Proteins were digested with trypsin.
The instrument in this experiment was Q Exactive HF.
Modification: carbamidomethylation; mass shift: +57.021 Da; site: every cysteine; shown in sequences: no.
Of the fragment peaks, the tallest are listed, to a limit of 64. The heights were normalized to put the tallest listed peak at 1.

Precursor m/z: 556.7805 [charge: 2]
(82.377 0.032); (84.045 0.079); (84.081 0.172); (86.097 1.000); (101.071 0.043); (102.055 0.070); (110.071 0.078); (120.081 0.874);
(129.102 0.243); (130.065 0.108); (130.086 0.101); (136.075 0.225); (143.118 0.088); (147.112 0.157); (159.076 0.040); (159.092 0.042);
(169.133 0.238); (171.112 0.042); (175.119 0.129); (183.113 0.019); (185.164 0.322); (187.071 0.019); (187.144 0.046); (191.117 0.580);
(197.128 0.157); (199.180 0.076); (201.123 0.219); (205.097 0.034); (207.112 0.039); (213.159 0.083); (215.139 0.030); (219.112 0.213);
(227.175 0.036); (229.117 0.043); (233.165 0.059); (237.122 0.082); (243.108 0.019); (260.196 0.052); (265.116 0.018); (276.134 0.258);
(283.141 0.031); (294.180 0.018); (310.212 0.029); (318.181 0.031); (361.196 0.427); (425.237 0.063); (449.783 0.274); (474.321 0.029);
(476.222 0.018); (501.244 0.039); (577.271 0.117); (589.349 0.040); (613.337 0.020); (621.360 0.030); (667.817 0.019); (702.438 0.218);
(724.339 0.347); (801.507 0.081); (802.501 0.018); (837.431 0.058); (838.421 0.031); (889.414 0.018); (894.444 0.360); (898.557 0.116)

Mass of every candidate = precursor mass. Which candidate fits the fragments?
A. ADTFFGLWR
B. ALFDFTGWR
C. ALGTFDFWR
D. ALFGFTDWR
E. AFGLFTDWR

E fits best. Matched ions (b and y): 3 for A, 2 for B, 2 for C, 5 for D and 9 for E.

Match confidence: 0.99
Labelled peaks: 175.119: y1; 361.196: y2; 476.222: y3; 577.271: y4; 724.339: y5; 837.431: y6; 894.444: y7; 219.112: b2; 276.134: b3; 191.117: a2; 143.118: internal GL-CO; 171.112: internal GL; 205.097: internal FG; 318.181: internal FGL; 86.097: immonium L/I; 120.081: immonium F; 159.092: immonium W